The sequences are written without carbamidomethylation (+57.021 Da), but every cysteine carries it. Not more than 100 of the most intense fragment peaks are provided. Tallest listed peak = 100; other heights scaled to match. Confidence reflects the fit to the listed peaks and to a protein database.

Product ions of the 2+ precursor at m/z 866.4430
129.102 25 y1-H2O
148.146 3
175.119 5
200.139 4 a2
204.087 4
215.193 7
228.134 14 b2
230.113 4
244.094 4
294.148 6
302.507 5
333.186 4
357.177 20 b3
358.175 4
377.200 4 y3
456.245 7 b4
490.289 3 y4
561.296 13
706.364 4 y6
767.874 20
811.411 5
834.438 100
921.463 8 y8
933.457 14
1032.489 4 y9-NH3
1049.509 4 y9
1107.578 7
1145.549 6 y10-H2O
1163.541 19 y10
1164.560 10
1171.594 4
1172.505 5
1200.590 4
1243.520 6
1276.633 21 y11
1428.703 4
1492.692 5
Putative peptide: LNEVLNQSQSELTEK
Match confidence: 99%
Modified residues: none | Intensity explained: 37% | Bonds covered: 9 of 14 | Observed mass: 1730.871 Da

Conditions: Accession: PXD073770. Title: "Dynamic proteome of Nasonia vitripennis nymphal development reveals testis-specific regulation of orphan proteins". Organism(s): Nasonia vitripennis. Cleavage enzyme: trypsin. Acquisition was done on Q Exactive HF.